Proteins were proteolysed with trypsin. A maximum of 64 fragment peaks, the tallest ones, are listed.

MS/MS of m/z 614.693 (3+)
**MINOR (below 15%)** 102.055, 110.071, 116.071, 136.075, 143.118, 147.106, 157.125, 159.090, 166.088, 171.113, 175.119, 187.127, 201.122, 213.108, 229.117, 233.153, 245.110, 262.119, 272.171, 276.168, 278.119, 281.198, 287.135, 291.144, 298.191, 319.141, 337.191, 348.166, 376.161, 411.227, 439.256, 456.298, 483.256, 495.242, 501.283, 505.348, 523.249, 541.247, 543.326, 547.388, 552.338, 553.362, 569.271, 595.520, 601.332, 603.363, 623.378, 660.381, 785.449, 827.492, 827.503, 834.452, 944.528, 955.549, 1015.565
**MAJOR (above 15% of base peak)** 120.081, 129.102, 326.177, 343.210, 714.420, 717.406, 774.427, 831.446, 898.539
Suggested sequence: FKPDIIIAIGGGGFIPAR (favoured); FKPDLIIAIGGGGFIPAR (outside chance)
Peak assignments for the leading candidate: 831.446: y9, 774.427: y8, 714.420: b6, 120.081: Imm-F, 343.210: y3, 898.539: b8, 717.406: y7, 326.177: y3-NH3, 827.503: b7, 660.381: y6, 944.528: y10, 1015.565: y11, 456.298: y4, 439.256: int. PDII, 175.119: y1, 623.378: int. PDIIIA, 601.332: b5, 552.338: int. PDIII, 229.117: int. DI, 603.363: y5, 201.122: int. DI-CO, 276.168: b2, 171.113: int. IG, 262.119: int. GGF, 319.141: int. GGGF, 143.118: int. IG-CO